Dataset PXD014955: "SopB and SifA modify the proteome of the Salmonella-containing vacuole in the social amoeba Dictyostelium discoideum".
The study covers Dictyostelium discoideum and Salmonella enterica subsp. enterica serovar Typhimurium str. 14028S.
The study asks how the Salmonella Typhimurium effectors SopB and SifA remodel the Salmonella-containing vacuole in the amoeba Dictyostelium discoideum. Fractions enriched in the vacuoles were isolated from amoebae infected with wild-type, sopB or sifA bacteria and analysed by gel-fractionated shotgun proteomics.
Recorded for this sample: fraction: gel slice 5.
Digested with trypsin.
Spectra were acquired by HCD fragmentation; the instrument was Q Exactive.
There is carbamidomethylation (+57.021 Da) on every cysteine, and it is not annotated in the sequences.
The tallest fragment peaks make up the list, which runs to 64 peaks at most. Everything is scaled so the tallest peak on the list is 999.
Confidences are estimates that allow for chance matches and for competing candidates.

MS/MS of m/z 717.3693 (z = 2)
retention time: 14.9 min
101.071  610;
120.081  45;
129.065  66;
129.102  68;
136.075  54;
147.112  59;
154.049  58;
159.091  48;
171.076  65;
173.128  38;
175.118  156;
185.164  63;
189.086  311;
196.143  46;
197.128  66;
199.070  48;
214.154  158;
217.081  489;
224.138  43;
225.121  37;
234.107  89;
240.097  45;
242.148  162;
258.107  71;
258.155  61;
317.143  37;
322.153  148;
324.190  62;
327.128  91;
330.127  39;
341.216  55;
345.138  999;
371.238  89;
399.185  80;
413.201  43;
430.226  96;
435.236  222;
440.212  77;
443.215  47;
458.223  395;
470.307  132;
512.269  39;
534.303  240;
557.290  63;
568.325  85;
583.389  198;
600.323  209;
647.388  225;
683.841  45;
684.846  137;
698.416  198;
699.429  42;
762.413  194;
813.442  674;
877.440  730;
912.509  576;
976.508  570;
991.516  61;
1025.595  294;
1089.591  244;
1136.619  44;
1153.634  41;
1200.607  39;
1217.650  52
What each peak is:
b3 345.138
y7 877.440
y7-CH4SO 813.442
immonium Q 101.071
y8-CH4SO 912.509
y8 976.508
b2 217.081
b4 458.223
a2 189.086
y9-CH4SO 1025.595
y9 1089.591
y4 534.303
y5 647.388
y3 435.236
y10-H2O++ 600.323
y6-CH4SO 698.416
y5-CH4SO 583.389
y6 762.413
internal-QL 242.148
internal-QL-CO 214.154
y1 175.118
y2 322.153
y4-CH4SO 470.307
a4 430.226
b3-H2O 327.128
y3-CH4SO 371.238
b4-H2O 440.212
internal-EQ 258.107
b5 557.290
y2-CH4SO 258.155
internal-QLV 341.216
y10 1217.650
b2-H2O 199.070
internal-EQ-H2O 240.097
internal-VDD 330.127
a3 317.143
Best match: SEQLVDDIVIM(ox)R - confident, 99%
Molecular formula: C60H104N16O22S
Calculated monoisotopic mass: 1432.7232 Da
Mass error: +0.6 ppm
Intensity explained: 85%
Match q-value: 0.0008
Protein match: Lysosomal alpha-mannosidase (manA, P34098)
Species: Dictyostelium discoideum
Precursor neutral mass: 1432.724 Da